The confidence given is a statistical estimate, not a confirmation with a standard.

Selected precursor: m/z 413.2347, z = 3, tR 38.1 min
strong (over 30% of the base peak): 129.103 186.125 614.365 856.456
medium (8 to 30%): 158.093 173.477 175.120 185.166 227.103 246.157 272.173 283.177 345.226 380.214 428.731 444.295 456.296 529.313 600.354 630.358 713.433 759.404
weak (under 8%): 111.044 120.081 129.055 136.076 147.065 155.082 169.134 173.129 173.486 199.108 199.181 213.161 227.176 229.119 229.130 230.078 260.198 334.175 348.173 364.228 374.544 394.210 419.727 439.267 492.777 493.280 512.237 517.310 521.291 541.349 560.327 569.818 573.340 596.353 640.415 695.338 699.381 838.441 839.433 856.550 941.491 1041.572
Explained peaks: 856.46 y8+, 186.13 internal-GK, 630.36 y6+, 175.12 y1+, 345.23 y3+, 428.73 y8++, 380.21 y11+++, 444.30 y4+, 759.40 y7+, 283.18 internal-PGK, 246.16 y2+, 158.09 y1-NH3+, 227.10 internal-PE, 521.29 y10++, 569.82 y11++, 155.08 internal-PG, 199.11 internal-PE-CO, 1041.57 y10+, 573.34 y5+, 512.24 internal-PEGEV, 419.73 y8-H2O++, 839.43 y8-NH3+, 169.13 a2+, 229.13 y2-NH3+, 229.12 internal-EV, 838.44 y8-H2O+, 492.78 y9++
Best candidate: VPGKPEGEVVAR (confidence 0.99)
PTMs: none | Formula: C54H92N16O17 | Theoretical neutral mass: 1236.6826 Da | Error: -0.3 ppm | Intensity explained: 53% | Backbone bonds with an ion: 11 of 11 | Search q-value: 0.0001 | Source protein: Ech hydrogenase, subunit EchE, putative (DVU_0430, Q72EY8) | Position in protein: 283-294

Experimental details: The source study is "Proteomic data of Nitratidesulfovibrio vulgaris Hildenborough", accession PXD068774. The sample derives from Nitratidesulfovibrio vulgaris str. Hildenborough. Experimental condition: strain: Hildenborough DSM 644; material: whole cell pellet; treatment: no sulfamethoxazole; dose: 0 µM; medium: hydrogen, acetate, sulfate; time: day 31, late stationary phase; extract: tryptic digest of crude extract. Digested with trypsin. Spectra from Orbitrap Fusion, fragmentation method HCD.